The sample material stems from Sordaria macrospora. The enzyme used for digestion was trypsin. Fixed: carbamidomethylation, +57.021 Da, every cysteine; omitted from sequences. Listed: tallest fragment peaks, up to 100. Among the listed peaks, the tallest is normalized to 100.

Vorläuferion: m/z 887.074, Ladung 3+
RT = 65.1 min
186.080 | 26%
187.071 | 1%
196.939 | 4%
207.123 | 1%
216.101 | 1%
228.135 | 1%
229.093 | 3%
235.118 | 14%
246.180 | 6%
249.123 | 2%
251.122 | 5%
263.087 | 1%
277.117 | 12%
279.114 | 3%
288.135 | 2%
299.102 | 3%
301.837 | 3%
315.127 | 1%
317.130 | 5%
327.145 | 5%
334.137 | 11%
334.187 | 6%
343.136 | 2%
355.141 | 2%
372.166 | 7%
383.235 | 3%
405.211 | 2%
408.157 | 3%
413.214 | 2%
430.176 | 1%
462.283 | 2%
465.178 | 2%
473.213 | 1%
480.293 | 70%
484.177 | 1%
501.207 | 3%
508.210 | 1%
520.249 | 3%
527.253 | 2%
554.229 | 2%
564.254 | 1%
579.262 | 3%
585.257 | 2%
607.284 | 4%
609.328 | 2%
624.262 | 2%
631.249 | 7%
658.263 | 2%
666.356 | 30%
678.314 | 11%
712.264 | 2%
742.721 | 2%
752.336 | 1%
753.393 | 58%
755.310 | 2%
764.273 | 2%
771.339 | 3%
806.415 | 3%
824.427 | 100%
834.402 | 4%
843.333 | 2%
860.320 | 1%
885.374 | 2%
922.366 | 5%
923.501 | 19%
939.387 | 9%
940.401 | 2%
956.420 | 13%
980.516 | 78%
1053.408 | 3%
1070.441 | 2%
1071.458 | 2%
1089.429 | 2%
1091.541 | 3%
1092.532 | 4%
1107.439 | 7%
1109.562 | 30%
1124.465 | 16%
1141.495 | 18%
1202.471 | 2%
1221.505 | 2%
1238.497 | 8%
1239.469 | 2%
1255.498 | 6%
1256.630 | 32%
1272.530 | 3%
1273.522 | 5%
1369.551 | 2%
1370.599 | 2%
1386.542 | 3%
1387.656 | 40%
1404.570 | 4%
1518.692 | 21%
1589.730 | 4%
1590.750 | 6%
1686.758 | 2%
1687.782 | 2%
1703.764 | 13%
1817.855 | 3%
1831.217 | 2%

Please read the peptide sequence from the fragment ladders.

The precursor's neutral mass is 2658.200 Da, given m/z 887.074 and charge 3+.

y ladder as read from the C-terminus, with water plus a proton (19.018) as the base:
y2 246.180: +227.162 = possibly K + V
y3 383.235: +137.055 = H
y4 480.293: +97.058 = P
y5 609.328: +129.035 = E
y6 666.356: +57.028 = G
y7 753.393: +87.037 = S
y8 824.427: +71.034 = A
y9 923.501: +99.074 = V
y10 980.516: +57.015 = G
y11 1109.562: +129.046 = E
y12 1256.630: +147.068 = F
y13 1387.656: +131.026 = M
y14 1518.692: +131.036 = M
y15 1589.730: +71.038 = A
y16 1703.764: +114.034 = N
Final y -> MH+: 955.44 = an unread stretch

From the N-terminus, the b series, with one proton (1.007) as its origin:
b 372.166: +371.159 = an unread stretch
b 501.207: +129.041 = E
b 843.333: +342.126 = an unread stretch
b 956.420: +113.087 = L/I
b 1141.495: +185.075 = possibly A + N, or G + Q
b 1272.530: +131.035 = M

So far the sequence reads [gap 371.159]E[gap 342.126]LNAMMFEGVASGEPH[gap 227.162], with masses in place of the unread parts. L stands for leucine or isoleucine, which have the same mass.

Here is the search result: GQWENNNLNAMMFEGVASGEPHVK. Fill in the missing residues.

371.159 Da is GQW, whose residues add up to 371.159.
342.126 Da is NNN, whose residues add up to 342.129.
227.162 Da is VK, whose residues add up to 227.163.
Calculated mass 2658.196 Da; observed 2658.200 Da.

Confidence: very high
Fragment assignments: 187.07 = int(EG) | 207.12 = int(PH-CO) | 228.14 = int(NL) | 229.09 = int(NN) | 235.12 = int(PH) | 246.18 = y2 | 249.12 = int(FE-CO) | 251.12 = int(MF-CO) | 263.09 = int(MM) | 277.12 = int(FE) | 279.11 = int(MF) | 334.14 = int(FEG) | 334.19 = int(PHV) | 343.14 = int(NNN) | 355.14 = b3-NH3 | 372.17 = b3 | 383.24 = y3 | 408.16 = int(MFE) | 413.21 = int(NLNA) | 462.28 = y4-H2O | 465.18 = int(MFEG) | 473.21 = a4 | 480.29 = y4 | 484.18 = b4-NH3 | 501.21 = b4 | 609.33 = y5 | 666.36 = y6 | 712.26 = b6-NH3 | 753.39 = y7 | 806.42 = y8-H2O | 824.43 = y8 | 843.33 = b7 | 923.50 = y9 | 939.39 = b8-NH3 | 956.42 = b8 | 980.52 = y10 | 1091.54 = y11-H2O | 1092.53 = y11-NH3 | 1109.56 = y11 | 1124.47 = b10-NH3 | 1141.50 = b10 | 1255.50 = b11-NH3 | 1256.63 = y12 | 1272.53 = b11 | 1273.52 = b11 isotope | 1386.54 = b12-NH3 | 1387.66 = y13 | 1518.69 = y14 | 1589.73 = y15 | 1686.76 = y16-NH3 | 1703.76 = y16